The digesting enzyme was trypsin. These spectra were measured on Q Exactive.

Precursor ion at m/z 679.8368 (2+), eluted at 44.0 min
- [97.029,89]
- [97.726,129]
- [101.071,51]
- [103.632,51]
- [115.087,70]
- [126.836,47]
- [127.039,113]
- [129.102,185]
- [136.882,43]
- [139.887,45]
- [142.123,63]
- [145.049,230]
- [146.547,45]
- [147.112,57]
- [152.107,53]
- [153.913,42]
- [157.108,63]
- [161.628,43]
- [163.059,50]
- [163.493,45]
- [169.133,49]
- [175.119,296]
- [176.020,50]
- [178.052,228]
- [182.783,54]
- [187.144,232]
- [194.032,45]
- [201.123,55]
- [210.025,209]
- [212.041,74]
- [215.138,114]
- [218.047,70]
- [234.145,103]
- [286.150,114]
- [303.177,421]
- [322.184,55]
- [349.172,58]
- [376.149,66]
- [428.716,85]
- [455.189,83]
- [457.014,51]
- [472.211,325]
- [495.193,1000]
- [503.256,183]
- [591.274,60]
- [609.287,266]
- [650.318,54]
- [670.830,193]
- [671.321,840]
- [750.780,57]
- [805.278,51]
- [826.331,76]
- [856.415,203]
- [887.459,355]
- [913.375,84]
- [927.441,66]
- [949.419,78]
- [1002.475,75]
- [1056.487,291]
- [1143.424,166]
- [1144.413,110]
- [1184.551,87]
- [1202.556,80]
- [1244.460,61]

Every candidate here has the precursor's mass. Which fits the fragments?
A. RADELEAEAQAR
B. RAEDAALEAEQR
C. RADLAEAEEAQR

RAEDAALEAEQR, labeled B. b and y ions that find a matching peak: 5 for A, 12 for B and 8 for C.

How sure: confident
Fragment matches:
101.071,Q immonium
157.108,y1-H2O
175.119,y1
286.150,y2-NH3
303.177,y2
428.716,b8^2
455.189,b4-NH3
472.211,b4
503.256,y4
670.830,precursor-H2O^2
671.321,precursor-NH3^2
856.415,b8
887.459,y8
927.441,b9
1002.475,y9
1056.487,b10
1184.551,b11
1202.556,y11
Looks chimeric with: LTDDSGC(cam)PYDSK, 2+, precursor 679.28. Ions: y1 147.112, b2 215.138, y2 234.145, y3 349.172, y5 609.287, y8 913.375, y10 1143.424